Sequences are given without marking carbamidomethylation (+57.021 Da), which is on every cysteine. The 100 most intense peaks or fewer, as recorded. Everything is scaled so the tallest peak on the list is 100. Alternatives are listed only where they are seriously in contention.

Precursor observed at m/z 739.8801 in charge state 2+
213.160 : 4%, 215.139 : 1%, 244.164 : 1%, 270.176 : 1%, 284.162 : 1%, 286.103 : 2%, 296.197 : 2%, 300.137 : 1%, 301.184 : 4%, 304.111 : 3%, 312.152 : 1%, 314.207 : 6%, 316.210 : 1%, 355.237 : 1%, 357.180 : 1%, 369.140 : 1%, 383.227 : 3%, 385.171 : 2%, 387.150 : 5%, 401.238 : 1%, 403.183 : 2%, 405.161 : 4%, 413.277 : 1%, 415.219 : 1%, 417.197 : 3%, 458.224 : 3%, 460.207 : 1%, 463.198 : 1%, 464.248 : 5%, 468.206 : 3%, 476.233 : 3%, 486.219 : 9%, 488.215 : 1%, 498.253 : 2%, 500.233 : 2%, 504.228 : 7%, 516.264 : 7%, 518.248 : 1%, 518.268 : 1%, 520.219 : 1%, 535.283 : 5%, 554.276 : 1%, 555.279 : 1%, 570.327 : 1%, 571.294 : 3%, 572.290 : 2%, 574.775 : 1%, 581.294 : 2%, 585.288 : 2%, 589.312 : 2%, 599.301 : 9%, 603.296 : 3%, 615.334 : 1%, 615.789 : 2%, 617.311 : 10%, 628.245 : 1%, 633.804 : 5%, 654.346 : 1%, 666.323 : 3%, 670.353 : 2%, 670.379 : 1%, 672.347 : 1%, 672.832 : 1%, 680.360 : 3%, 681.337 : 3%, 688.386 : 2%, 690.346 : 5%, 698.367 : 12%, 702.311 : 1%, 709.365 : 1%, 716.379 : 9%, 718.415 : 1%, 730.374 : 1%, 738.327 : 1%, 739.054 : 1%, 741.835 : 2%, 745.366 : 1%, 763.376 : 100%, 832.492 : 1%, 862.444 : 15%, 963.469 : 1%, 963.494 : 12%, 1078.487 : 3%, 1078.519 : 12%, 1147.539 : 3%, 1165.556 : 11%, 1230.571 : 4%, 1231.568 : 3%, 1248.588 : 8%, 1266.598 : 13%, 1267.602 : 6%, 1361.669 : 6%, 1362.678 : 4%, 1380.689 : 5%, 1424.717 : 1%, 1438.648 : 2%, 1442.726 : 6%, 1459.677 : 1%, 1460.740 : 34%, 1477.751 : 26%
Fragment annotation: 244.164 y2 +PK; 301.184 y3 +G; 464.248 y4 +Y; 535.283 y5 +A; 666.323 y6 +M; 763.376 y7 +P; 862.444 y8 +V; 963.494 y9 +T; 1078.519 y10 +D; 1165.556 y11 +S; 1266.598 y12 +T; 633.804 y12²⁺; 690.346 y13²⁺ +L; 213.160 b2 +VL; 314.207 b3 +T; 401.238 b4 +S; 516.264 b5 +D; 617.311 b6 +T; 716.379 b7 +V; 284.162 y3-NH3; 1147.539 y11-H2O; 1248.588 y12-H2O; 1361.669 y13-H2O; 681.337 y13-H2O²⁺; 296.197 b3-H2O; 383.227 b4-H2O; 498.253 b5-H2O; 599.301 b6-H2O; 698.367 b7-H2O; 688.386 a7; 215.139 int(LT); 286.103 int(TSD-H2O); 300.137 int(PMA); 304.111 int(TSD); 403.183 int(SDTV); 405.161 int(TSDT); 417.197 int(LTSD); 463.198 int(PMAY); 520.219 int(PMAYG); 1267.602 y12 13C; 1362.678 y13-H2O 13C
Interpretation: VLTSDTVPMAYGPK (high, 99%)
Error: -2.0 ppm
Backbone bonds with an ion: 12 of 13
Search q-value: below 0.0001
From protein: Ribose-phosphate pyrophosphokinase (prs, B2UL20)
Residues: 267-280
Organism: Akkermansia muciniphila
Observed mass: 1477.746 Da

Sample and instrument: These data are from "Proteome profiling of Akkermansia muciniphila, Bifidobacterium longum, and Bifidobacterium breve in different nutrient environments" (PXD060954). The sample under study is from Akkermansia muciniphila ATCC BAA-835. Experimental condition: strain: ATCC BAA-835; treatment: monoculture; medium: BHI base medium; material: cell pellet; time: 24 h. The proteins had been digested by trypsin. MS instrument: timsTOF Pro.